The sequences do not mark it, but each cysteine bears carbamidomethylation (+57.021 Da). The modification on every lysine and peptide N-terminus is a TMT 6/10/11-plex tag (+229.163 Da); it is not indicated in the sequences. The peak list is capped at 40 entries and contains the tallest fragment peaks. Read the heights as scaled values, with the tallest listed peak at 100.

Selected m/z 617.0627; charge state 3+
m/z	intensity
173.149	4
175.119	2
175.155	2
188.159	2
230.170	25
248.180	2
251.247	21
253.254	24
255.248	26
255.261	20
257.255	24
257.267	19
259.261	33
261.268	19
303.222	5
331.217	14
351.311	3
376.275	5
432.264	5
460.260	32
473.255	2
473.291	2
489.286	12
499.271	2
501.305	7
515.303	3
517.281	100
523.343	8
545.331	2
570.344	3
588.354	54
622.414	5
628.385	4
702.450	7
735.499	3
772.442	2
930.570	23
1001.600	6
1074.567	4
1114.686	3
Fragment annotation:
- 376.28: y1
- 523.34: y2
- 622.41: y3
- 735.50: y4
- 702.45: b2
- 930.57: b4
- 1001.60: b5
- 501.31: b5²⁺
- 1114.69: b6
- 230.17: cleaved tag
Interpretation: KDIDAILVFK, probable, 90%
Modified residues: only the fixed ones
Precursor neutral mass: 1848.166 Da
Termini: one end was not made by the enzyme
Residues whose order the peaks leave open: K1-D2, I3-D4

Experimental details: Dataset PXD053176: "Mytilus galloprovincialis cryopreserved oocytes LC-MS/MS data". Organism: Mytilus galloprovincialis. The digest was prepared with trypsin. Mass spectrometer used: LTQ Orbitrap Elite.